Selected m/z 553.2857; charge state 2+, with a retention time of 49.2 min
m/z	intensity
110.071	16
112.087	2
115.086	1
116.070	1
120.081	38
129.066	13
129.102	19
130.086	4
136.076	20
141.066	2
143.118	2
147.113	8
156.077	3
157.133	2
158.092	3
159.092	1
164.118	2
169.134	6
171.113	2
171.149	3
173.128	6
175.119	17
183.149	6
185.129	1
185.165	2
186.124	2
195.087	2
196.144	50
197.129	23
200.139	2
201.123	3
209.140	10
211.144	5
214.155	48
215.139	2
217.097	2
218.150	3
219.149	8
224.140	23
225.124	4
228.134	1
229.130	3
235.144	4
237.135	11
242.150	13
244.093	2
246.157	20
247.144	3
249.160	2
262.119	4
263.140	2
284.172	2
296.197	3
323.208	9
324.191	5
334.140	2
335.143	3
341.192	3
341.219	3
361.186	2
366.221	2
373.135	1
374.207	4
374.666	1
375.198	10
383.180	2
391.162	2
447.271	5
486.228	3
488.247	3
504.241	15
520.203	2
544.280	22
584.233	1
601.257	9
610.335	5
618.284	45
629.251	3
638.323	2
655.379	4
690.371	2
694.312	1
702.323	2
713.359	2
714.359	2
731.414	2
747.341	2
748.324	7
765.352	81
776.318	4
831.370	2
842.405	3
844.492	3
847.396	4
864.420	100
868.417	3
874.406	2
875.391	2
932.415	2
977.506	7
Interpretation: QIVFNEEAR [confident]
Mods: none
Monoisotopic mass: 1104.5564 Da
Error: +0.4 ppm
Explained intensity: 63%
Backbone bonds with an ion: 8 of 8
Precursor neutral mass: 1104.557 Da
Order not fixed by the main ion series: none
Annotated peaks: 175.12 (y1 +R), 246.16 (y2 +A), 375.20 (y3 +E), 504.24 (y4 +E), 618.28 (y5 +N), 765.35 (y6 +F), 383.18 (y6++), 864.42 (y7 +V), 977.51 (y8 +I), 242.15 (b2 +QI), 341.22 (b3 +V), 158.09 (y1-NH3), 229.13 (y2-NH3), 486.23 (y4-H2O), 601.26 (y5-NH3), 747.34 (y6-H2O), 748.32 (y6-NH3), 374.67 (y6-NH3++), 847.40 (y7-NH3), 224.14 (b2-H2O), 225.12 (b2-NH3), 323.21 (b3-H2O), 324.19 (b3-NH3), 713.36 (b6-H2O), 842.41 (b7-H2O), 214.16 (a2), 544.28 (precursor-H2O++), 219.15 (internal VF-CO), 244.09 (internal NE), 247.14 (internal VF), 262.12 (internal FN), 361.19 (internal VFN), 373.14 (internal NEE), 391.16 (internal FNE), 520.20 (internal FNEE), 112.09 (R-NH3 immonium), 120.08 (F immonium)

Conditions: Digestion protease: trypsin. MS/MS on Orbitrap Exploris 480, fragmentation by HCD.